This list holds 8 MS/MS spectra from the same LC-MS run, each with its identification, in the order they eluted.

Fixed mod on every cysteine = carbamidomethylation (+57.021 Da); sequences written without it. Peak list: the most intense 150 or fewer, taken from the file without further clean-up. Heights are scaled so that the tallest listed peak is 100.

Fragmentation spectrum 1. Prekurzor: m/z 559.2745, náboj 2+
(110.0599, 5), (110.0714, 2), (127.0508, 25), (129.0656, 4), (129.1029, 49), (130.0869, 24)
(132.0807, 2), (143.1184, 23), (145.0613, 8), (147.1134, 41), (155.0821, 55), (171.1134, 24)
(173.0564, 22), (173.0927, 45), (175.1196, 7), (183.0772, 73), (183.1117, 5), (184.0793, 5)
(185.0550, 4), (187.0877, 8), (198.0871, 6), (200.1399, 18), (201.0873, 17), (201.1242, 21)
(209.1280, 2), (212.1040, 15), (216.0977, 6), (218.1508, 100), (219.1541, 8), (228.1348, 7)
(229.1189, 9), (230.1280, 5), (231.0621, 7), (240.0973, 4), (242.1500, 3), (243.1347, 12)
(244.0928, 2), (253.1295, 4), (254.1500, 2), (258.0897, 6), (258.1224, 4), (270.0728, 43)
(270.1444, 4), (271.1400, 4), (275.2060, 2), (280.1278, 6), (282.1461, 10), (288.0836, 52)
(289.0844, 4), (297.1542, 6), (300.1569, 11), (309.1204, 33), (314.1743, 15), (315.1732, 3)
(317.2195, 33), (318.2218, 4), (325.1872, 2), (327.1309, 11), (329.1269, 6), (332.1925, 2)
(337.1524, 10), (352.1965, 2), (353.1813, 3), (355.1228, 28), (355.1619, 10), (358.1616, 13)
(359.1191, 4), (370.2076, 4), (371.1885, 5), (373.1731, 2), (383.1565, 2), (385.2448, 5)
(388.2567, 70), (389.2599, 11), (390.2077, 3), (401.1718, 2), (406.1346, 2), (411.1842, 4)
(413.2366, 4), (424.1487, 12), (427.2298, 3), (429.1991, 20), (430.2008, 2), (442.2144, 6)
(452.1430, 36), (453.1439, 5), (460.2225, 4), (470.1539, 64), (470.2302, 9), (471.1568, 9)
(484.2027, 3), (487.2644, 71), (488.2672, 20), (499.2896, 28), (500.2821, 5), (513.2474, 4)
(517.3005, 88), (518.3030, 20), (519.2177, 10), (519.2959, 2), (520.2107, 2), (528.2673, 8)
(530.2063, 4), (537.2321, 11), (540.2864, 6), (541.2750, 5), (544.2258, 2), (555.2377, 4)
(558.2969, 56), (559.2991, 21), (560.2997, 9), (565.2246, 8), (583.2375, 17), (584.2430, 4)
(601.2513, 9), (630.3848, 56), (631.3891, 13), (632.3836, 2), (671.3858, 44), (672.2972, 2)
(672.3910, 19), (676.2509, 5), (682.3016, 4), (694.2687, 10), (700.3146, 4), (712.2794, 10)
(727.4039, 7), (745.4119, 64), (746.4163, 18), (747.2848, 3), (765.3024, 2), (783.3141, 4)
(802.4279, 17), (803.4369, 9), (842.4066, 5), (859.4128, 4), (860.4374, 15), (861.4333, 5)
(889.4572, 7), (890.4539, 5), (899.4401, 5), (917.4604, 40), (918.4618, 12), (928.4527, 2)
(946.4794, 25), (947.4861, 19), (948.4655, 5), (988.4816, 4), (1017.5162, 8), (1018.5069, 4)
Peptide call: EAGDDLEAVAK
Confidence in the match: 0.99
Explained intensity: 57%
Organism: Homo sapiens
Order taken from the database: E1-A2
Assignments: int(AG) 129.0656 | y1-H2O 129.1029 | y1-NH3 130.0869 | int(GD-CO) 145.0613 | y1 147.1134 | int(GD) 173.0564 | a2 173.0927 | b2-H2O 183.0772 | b2-H2O iso1 184.0793 | y2-H2O 200.1399 | b2 201.0873 | y2-NH3 201.1242 | y2 218.1508 | y2 iso1 219.1541 | int(DL) 229.1189 | int(DD) 231.0621 | b3-H2O 240.0973 | int(AVA) 242.1500 | int(LE) 243.1347 | int(AGD) 244.0928 | int(EAV-H2O) 282.1461 | int(GDD) 288.0836 | int(GDD) iso1 289.0844 | int(EAV) 300.1569 | int(LEA) 314.1743 | y3 317.2195 | y3 iso1 318.2218 | b4-H2O 355.1228 | int(DLE) 358.1616 | int(AGDD) 359.1191 | y4 388.2567 | y4 iso1 389.2599 | int(DLEA) 429.1991 | int(DLEA) iso1 430.2008 | b5-H2O 470.1539 | b5-H2O iso1 471.1568 | y5-H2O 499.2896 | y5 517.3005 | y5 iso1 518.3030 | b6-H2O 583.2375 | b6-H2O iso1 584.2430 | b6 601.2513 | y6 630.3848 | y6 iso1 631.3891 | b7-H2O 712.2794 | y7-H2O 727.4039 | y7 745.4119 | y7 iso1 746.4163 | b8-H2O 783.3141 | y8 860.4374 | y8 iso1 861.4333 | y9 917.4604 | y9 iso1 918.4618
Another precursor seems to contribute: VAGSMLAPGGTR [z=2] - b2 171.1134 | y1 175.1196 | b3 228.1348 | y4 390.2077 | y5 487.2644 | y7 671.3858 | y8 802.4279 | y9 889.4572 | y10 946.4794 | y11 1017.5162

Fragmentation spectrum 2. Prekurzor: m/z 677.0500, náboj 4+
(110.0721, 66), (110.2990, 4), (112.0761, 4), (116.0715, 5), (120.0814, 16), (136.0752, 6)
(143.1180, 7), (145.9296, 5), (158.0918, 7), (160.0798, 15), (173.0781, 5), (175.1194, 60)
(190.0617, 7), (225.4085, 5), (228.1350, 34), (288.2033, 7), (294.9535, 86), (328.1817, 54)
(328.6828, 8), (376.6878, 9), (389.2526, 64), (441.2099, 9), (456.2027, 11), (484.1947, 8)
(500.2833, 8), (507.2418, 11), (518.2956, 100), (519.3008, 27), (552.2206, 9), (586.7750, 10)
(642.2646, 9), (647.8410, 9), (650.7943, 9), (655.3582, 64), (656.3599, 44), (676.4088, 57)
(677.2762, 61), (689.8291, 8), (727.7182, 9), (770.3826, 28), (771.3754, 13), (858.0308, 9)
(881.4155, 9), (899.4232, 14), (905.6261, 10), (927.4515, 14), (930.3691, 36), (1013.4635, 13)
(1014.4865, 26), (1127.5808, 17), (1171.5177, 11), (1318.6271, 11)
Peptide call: DGDKTKMTNHCVFSANEDHETIR
Confidence in the match: 0.90
Explained intensity: 57%
Organism: Homo sapiens
Order taken from the database: D1-V12, S14-A15
Assignments: immonium H 110.0721 | immonium F 120.0814 | y1-NH3 158.0918 | y1 175.1194 | y2 288.2033 | y5(2+) 328.1817 | y5(2+) iso1 328.6828 | y6-H2O(2+) 376.6878 | y3 389.2526 | y7-H2O(2+) 441.2099 | y4-H2O 500.2833 | y8(2+) 507.2418 | y4 518.2956 | y4 iso1 519.3008 | y11-H2O(2+) 650.7943 | y5 655.3582 | y5 iso1 656.3599 | y6 770.3826 | y7-H2O 881.4155 | y7 899.4232 | y8 1013.4635 | y10 1171.5177 | y11 1318.6271

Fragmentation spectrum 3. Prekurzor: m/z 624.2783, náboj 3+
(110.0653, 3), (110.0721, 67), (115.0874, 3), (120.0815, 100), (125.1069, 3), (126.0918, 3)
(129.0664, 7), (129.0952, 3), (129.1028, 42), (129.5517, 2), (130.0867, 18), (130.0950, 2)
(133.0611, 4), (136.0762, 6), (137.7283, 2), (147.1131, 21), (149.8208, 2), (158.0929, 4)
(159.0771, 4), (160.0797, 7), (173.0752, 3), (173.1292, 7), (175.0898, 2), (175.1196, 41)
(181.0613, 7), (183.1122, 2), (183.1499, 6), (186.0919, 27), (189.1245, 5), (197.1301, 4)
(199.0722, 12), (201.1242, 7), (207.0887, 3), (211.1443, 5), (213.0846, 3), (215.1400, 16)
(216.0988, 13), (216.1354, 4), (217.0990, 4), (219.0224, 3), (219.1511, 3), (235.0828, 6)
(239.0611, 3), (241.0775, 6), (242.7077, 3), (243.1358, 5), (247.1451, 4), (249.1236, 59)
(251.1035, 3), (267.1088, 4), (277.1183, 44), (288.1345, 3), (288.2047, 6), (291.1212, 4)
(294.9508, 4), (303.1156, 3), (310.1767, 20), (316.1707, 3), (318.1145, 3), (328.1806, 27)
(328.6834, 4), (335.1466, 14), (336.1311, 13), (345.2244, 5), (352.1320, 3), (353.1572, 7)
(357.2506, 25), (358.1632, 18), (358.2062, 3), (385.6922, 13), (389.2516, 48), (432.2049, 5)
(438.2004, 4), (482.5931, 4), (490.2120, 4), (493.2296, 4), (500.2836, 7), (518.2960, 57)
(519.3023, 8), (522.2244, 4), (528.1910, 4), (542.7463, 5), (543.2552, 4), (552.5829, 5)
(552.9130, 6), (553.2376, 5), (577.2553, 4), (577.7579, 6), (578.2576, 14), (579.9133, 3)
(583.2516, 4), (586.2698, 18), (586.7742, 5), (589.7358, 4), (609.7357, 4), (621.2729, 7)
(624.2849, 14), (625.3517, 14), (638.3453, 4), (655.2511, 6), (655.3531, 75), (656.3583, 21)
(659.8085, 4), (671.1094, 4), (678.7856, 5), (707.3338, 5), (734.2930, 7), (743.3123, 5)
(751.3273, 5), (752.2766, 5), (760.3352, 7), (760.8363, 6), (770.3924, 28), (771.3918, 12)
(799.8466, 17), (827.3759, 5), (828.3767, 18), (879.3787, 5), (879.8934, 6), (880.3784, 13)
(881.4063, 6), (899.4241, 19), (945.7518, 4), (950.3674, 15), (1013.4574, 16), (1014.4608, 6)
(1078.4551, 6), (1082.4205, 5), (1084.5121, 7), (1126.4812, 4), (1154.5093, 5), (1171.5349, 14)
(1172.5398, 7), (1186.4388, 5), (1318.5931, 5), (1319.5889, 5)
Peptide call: [Acetyl]-NHCVFSANEDHETIR
Confidence in the match: 0.99
Explained intensity: 50%
Organism: Homo sapiens
Order taken from the database: N1-V4
Assignments: immonium H 110.0721 | immonium F 120.0815 | a1 129.0664 | y1-NH3 158.0929 | int(SA) 159.0771 | y1 175.1196 | int(TI-H2O) 197.1301 | int(TI) 215.1400 | int(VF-CO) 219.1511 | int(VF) 247.1451 | int(HE) 267.1088 | b4(2+) 277.1183 | y2 288.2047 | y5(2+) 328.1806 | y5(2+) iso1 328.6834 | y6(2+) 385.6922 | y3 389.2516 | y4-H2O 500.2836 | y4 518.2960 | y4 iso1 519.3023 | y9(2+) 542.7463 | y10-H2O(2+) 577.2553 | y10-NH3(2+) 577.7579 | y10(2+) 586.2698 | y10(2+) iso1 586.7742 | y5 655.3531 | y5 iso1 656.3583 | y11(2+) 659.8085 | y6 770.3924 | y6 iso1 771.3918 | y7-H2O 881.4063 | y7 899.4241 | y8 1013.4574 | y8 iso1 1014.4608 | y9 1084.5121 | y10-NH3 1154.5093 | y10 1171.5349 | y10 iso1 1172.5398 | y11 1318.5931 | y11 iso1 1319.5889

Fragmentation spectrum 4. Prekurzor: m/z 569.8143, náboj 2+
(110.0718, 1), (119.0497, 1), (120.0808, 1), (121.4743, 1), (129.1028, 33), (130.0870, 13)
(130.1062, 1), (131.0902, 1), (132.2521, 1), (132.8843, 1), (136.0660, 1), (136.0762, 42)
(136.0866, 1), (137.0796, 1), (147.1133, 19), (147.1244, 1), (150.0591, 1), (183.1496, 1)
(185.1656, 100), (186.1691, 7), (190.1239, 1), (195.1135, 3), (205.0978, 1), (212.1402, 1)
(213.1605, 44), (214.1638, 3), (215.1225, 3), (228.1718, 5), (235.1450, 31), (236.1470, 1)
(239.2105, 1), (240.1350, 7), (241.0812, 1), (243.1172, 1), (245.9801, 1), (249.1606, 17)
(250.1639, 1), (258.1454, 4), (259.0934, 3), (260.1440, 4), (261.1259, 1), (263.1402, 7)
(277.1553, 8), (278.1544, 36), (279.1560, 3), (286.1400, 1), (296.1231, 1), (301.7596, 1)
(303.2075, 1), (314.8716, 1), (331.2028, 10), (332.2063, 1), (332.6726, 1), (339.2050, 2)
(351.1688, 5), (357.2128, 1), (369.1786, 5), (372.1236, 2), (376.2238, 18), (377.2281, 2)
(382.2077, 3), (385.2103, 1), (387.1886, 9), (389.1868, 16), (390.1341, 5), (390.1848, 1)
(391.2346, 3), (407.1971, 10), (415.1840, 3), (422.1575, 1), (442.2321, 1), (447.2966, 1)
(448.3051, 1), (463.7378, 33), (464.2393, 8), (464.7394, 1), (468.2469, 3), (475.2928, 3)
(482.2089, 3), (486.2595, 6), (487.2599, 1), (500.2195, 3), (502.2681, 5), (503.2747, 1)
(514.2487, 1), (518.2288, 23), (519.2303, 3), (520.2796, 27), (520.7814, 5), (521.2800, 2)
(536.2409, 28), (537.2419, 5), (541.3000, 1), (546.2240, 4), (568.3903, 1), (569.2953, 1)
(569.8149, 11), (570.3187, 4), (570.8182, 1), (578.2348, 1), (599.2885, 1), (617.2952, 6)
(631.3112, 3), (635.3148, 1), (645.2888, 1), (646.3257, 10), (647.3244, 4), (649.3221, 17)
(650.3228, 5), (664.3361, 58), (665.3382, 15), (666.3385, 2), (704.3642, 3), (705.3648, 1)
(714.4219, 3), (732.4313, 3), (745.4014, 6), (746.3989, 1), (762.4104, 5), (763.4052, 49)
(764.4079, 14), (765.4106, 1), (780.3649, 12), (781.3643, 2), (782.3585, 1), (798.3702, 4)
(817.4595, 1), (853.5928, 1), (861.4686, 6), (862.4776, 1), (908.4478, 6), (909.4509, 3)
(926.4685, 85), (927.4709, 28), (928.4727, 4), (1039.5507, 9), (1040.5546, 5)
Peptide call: VLYVKEEMK
Confidence in the match: 0.99
Explained intensity: 86%
Organism: Homo sapiens
Order taken from the database: none
Assignments: y1-H2O 129.1028 | y1-NH3 130.0870 | y1-H2O iso1 130.1062 | y1-NH3 iso1 131.0902 | immonium Y 136.0762 | immonium Y iso1 137.0796 | y1 147.1133 | a2 185.1656 | a2 iso1 186.1691 | b2 213.1605 | b2 iso1 214.1638 | int(VK) 228.1718 | int(YV-CO) 235.1450 | int(YV-CO) iso1 236.1470 | int(KE-H2O) 240.1350 | int(EE-H2O) 241.0812 | int(LY-CO) 249.1606 | int(LY-CO) iso1 250.1639 | int(KE) 258.1454 | int(EE) 259.0934 | y2-H2O 260.1440 | y2-NH3 261.1259 | int(YV) 263.1402 | int(LY) 277.1553 | y2 278.1544 | y2 iso1 279.1560 | y5(2+) 332.6726 | int(VKE-H2O) 339.2050 | int(VKE) 357.2128 | int(KEE-H2O) 369.1786 | int(EEM-H2O) 372.1236 | b3 376.2238 | b3 iso1 377.2281 | y6(2+) 382.2077 | int(KEE) 387.1886 | y3-H2O 389.1868 | int(EEM) 390.1341 | int(YVK) 391.2346 | y3 407.1971 | a4 447.2966 | y7(2+) 463.7378 | y7(2+) iso1 464.2393 | y7(2+) iso2 464.7394 | b4 475.2928 | int(VKEE) 486.2595 | int(VKEE) iso1 487.2599 | y4-H2O 518.2288 | y4-H2O iso1 519.2303 | y8(2+) 520.2796 | y8(2+) iso1 520.7814 | y8(2+) iso2 521.2800 | y4 536.2409 | y4 iso1 537.2419 | precursor(2+) 569.8149 | precursor(2+) iso1 570.3187 | precursor(2+) iso2 570.8182 | y5-H2O 646.3257 | y5-H2O iso1 647.3244 | y5 664.3361 | y5 iso1 665.3382 | y5 iso2 666.3385 | b6-H2O 714.4219 | b6 732.4313 | y6 763.4052 | y6 iso1 764.4079 | y6 iso2 765.4106 | b7 861.4686 | b7 iso1 862.4776 | y7 926.4685 | y7 iso1 927.4709 | y7 iso2 928.4727 | y8 1039.5507 | y8 iso1 1040.5546

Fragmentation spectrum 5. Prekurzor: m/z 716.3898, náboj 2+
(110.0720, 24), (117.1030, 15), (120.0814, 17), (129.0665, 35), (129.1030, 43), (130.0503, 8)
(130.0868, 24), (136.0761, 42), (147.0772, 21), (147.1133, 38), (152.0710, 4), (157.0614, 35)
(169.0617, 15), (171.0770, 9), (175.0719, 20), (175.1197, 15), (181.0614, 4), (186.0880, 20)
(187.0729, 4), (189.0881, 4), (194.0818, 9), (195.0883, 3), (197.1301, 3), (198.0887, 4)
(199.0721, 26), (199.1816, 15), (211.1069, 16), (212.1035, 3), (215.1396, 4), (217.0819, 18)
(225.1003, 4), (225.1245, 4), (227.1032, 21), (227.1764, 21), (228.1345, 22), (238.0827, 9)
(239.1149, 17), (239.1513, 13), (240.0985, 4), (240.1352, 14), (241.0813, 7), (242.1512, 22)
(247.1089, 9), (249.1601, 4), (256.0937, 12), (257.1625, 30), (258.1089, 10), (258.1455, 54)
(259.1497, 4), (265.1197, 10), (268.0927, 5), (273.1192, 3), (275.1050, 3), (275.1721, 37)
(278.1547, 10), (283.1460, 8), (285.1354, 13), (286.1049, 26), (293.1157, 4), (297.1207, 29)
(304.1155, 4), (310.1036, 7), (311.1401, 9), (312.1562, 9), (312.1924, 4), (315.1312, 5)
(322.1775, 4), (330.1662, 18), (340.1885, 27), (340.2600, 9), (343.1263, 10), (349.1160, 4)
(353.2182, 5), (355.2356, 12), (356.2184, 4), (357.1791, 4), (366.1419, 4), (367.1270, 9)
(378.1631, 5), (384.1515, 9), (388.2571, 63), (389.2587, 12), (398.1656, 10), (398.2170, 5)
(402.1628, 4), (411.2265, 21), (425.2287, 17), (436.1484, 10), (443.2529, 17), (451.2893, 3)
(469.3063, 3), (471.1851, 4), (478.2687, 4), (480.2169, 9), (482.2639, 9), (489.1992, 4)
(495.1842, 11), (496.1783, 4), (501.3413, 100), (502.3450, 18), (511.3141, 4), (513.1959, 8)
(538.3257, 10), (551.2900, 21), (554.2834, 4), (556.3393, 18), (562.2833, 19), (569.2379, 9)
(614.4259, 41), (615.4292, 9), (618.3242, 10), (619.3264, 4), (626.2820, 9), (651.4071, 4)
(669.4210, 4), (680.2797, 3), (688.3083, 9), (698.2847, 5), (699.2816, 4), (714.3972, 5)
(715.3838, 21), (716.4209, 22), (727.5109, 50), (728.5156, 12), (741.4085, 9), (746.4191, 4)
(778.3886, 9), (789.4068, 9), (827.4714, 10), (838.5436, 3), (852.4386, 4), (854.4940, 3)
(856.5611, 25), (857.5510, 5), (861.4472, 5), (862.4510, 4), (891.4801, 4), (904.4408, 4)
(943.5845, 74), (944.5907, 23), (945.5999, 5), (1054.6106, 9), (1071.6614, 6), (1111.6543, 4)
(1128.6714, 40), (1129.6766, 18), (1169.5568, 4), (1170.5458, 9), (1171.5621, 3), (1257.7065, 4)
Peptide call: SSQ[Deamidated]GQSELILLQK
Confidence in the match: 0.99
Explained intensity: 47%
Organism: Homo sapiens
Order taken from the database: G4-Q5
Assignments: y1-H2O 129.1030 | y1-NH3 130.0868 | a2 147.0772 | y1 147.1133 | b2-H2O 157.0614 | b2 175.0719 | y2-H2O 257.1625 | y2-NH3 258.1455 | y2-NH3 iso1 259.1497 | int(GQS) 273.1192 | y2 275.1721 | b3-H2O 286.1049 | b3 304.1155 | int(SEL-H2O) 312.1562 | int(Q[Deamidated]GQ) 315.1312 | int(SEL) 330.1662 | int(LIL) 340.2600 | b4-H2O 343.1263 | int(LLQ) 355.2356 | int(ELI) 356.2184 | y3 388.2571 | y3 iso1 389.2587 | int(SQ[Deamidated]GQ) 402.1628 | int(SELI) 443.2529 | int(ELIL) 469.3063 | b5-H2O 471.1851 | b5 489.1992 | y4 501.3413 | y4 iso1 502.3450 | y5 614.4259 | y5 iso1 615.4292 | y6 727.5109 | y6 iso1 728.5156 | y7-H2O 838.5436 | y7 856.5611 | y8 943.5845 | y8 iso1 944.5907 | y8 iso2 945.5999 | y9-NH3 1054.6106 | y10 1128.6714 | y10 iso1 1129.6766 | y11 1257.7065

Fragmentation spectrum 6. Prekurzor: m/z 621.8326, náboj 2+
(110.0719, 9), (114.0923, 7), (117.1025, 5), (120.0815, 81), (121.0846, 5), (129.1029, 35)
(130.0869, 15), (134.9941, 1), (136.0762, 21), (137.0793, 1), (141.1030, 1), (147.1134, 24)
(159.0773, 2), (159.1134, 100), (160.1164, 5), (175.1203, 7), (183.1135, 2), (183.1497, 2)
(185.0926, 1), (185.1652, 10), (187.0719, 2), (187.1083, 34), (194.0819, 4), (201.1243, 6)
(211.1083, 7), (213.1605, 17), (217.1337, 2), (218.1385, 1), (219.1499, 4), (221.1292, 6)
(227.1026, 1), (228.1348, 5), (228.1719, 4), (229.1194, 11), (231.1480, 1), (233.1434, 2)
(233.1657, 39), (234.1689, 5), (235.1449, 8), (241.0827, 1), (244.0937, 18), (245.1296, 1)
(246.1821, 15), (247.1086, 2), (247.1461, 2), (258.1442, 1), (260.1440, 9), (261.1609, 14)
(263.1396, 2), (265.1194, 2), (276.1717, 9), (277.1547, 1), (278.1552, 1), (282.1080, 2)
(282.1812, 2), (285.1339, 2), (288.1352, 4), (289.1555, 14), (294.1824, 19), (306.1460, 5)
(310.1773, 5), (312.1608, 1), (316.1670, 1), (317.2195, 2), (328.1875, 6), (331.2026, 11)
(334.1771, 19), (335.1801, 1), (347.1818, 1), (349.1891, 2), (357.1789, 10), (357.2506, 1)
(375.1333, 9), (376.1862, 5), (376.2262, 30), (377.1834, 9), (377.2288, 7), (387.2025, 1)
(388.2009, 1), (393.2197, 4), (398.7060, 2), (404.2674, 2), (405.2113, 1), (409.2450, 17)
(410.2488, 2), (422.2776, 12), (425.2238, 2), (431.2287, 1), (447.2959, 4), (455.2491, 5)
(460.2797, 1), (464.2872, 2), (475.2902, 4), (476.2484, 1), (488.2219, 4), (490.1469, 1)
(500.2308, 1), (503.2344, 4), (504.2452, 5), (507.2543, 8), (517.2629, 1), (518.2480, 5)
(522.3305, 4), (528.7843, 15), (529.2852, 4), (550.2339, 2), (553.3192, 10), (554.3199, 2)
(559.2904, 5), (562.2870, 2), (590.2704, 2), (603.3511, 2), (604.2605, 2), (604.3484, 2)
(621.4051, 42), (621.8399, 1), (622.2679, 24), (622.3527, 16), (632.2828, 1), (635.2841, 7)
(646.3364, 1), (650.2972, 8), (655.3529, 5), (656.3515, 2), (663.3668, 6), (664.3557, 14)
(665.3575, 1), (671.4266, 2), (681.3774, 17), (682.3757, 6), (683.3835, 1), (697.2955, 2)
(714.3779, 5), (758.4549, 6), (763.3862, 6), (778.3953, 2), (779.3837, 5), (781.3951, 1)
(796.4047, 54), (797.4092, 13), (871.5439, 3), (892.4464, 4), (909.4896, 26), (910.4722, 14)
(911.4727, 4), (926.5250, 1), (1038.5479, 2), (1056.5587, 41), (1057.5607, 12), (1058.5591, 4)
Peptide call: SVFLDQMKKF
Confidence in the match: 0.99
Explained intensity: 54%
Organism: Homo sapiens
Order taken from the database: S1-V2, K9-F10
Assignments: immonium F 120.0815 | immonium F iso1 121.0846 | a2 159.1134 | a2 iso1 160.1164 | b2 187.1083 | int(LD-CO) 201.1243 | int(VF-CO) 219.1499 | int(LD) 229.1194 | int(FL-CO) 233.1657 | int(FL-CO) iso1 234.1689 | int(DQ) 244.0937 | int(VF) 247.1461 | int(MK) 260.1440 | int(FL) 261.1609 | y2-H2O 276.1717 | y2-NH3 277.1547 | y2 294.1824 | b3-H2O 316.1670 | b3 334.1771 | b3 iso1 335.1801 | int(LDQ) 357.1789 | int(DQM) 375.1333 | int(FLD) 376.1862 | int(QMK) 388.2009 | y6(2+) 398.7060 | y3-H2O 404.2674 | y3 422.2776 | y7(2+) 455.2491 | int(LDQM) 488.2219 | int(FLDQ) 504.2452 | y8(2+) 528.7843 | y8(2+) iso1 529.2852 | y4 553.3192 | y4 iso1 554.3199 | b5 562.2870 | y5-NH3 664.3557 | y5-NH3 iso1 665.3575 | y5 681.3774 | y5 iso1 682.3757 | y5 iso2 683.3835 | y6-H2O 778.3953 | y6-NH3 779.3837 | y6 796.4047 | y6 iso1 797.4092 | y7 909.4896 | y8-H2O 1038.5479 | y8 1056.5587 | y8 iso1 1057.5607 | y8 iso2 1058.5591

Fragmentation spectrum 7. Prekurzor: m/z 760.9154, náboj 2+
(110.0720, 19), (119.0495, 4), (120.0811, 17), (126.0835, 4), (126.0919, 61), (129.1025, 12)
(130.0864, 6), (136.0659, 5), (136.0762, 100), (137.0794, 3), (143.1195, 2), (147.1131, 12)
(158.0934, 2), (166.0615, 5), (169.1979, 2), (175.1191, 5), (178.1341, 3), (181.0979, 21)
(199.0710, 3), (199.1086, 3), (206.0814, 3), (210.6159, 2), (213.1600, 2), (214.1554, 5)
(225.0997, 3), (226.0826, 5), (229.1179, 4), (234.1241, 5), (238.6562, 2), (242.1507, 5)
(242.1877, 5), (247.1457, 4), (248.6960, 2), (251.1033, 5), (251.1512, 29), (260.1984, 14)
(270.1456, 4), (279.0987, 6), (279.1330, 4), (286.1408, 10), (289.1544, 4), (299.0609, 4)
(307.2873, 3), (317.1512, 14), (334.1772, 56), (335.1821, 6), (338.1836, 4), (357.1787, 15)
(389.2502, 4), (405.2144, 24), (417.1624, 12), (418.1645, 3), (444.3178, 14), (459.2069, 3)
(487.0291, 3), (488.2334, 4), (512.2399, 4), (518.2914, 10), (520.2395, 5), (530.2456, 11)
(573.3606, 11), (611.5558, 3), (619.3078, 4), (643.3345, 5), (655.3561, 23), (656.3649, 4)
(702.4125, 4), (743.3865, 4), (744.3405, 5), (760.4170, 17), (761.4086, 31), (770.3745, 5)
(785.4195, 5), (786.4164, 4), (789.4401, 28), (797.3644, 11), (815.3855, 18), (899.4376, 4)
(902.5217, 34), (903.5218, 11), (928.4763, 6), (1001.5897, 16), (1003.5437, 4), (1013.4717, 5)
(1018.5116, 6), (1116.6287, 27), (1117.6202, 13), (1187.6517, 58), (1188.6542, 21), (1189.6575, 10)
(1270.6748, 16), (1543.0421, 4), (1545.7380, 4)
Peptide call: [Acetyl]-YKADVLSEEAILK
Confidence in the match: 0.98
Explained intensity: 51%
Organism: Homo sapiens
Order taken from the database: A10-I11
Assignments: y1-H2O 129.1025 | y1-NH3 130.0864 | immonium Y 136.0762 | immonium Y iso1 137.0794 | y1 147.1131 | b1 206.0814 | int(VL) 213.1600 | y2-H2O 242.1877 | y2 260.1984 | int(ADV) 286.1408 | b2-NH3 317.1512 | b2 334.1772 | b2 iso1 335.1821 | b3 405.2144 | int(SEEA) 417.1624 | int(SEEA) iso1 418.1645 | y4 444.3178 | int(LSEE) 459.2069 | b4 520.2395 | y5 573.3606 | b5 619.3078 | y6 702.4125 | y7 789.4401 | y8 902.5217 | y8 iso1 903.5218 | y9 1001.5897 | y10 1116.6287 | y11 1187.6517 | y11 iso1 1188.6542 | y11 iso2 1189.6575

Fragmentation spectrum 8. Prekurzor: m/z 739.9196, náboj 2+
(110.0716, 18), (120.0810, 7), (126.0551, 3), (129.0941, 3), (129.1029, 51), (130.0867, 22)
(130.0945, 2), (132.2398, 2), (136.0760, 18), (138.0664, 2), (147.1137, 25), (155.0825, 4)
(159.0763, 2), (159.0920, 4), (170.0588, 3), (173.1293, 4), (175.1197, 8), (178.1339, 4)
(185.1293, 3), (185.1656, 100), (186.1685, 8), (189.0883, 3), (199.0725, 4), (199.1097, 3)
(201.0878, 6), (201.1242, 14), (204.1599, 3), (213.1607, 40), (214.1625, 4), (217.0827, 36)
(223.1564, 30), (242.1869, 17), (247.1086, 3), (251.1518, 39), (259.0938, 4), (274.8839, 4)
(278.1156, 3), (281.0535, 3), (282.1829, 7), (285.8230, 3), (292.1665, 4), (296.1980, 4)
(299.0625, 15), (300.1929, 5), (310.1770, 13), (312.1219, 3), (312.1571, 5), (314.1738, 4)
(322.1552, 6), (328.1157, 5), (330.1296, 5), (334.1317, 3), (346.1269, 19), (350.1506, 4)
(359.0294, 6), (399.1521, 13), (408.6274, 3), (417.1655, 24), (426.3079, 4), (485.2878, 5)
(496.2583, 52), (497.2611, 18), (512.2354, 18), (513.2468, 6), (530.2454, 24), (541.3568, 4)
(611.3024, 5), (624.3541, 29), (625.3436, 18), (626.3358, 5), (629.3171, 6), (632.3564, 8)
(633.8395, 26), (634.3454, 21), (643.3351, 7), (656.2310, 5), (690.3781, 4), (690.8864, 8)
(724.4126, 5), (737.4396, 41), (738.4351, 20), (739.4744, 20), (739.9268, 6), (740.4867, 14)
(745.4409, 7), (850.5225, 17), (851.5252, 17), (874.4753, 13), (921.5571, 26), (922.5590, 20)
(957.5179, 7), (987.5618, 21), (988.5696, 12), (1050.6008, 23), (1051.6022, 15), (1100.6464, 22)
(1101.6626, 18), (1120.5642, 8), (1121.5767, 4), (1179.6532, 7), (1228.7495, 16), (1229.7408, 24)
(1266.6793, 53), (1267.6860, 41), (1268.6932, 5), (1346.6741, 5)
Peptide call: VLSEEAILKWYK
Confidence in the match: 0.99
Explained intensity: 63%
Organism: Homo sapiens
Order taken from the database: none
Assignments: y1-H2O 129.1029 | y1-NH3 130.0867 | immonium Y 136.0760 | y1 147.1137 | immonium W 159.0920 | int(LS-CO) 173.1293 | int(AI) 185.1293 | a2 185.1656 | a2 iso1 186.1685 | int(SE-CO) 189.0883 | int(SE-H2O) 199.0725 | int(EA) 201.0878 | int(LS) 201.1242 | b2 213.1607 | b2 iso1 214.1625 | int(SE) 217.0827 | int(LK) 242.1869 | int(EE) 259.0938 | b3-H2O 282.1829 | y2-H2O 292.1665 | b3 300.1929 | y2 310.1770 | int(EEA-H2O) 312.1219 | int(EAI) 314.1738 | int(WY-CO) 322.1552 | int(SEE-H2O) 328.1157 | int(EEA) 330.1296 | int(SEE) 346.1269 | int(WY) 350.1506 | int(SEEA) 417.1655 | int(AILK) 426.3079 | y3 496.2583 | y3 iso1 497.2611 | b6-H2O 611.3024 | y4 624.3541 | b6 629.3171 | y10(2+) 633.8395 | y10(2+) iso1 634.3454 | y11(2+) 690.3781 | y5 737.4396 | y6 850.5225 | y6 iso1 851.5252 | y7 921.5571 | y7 iso1 922.5590 | y8 1050.6008 | y8 iso1 1051.6022 | y9 1179.6532 | y10 1266.6793 | y10 iso1 1267.6860 | y10 iso2 1268.6932

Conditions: Sample organism: Homo sapiens. Peptides were fragmented with HCD.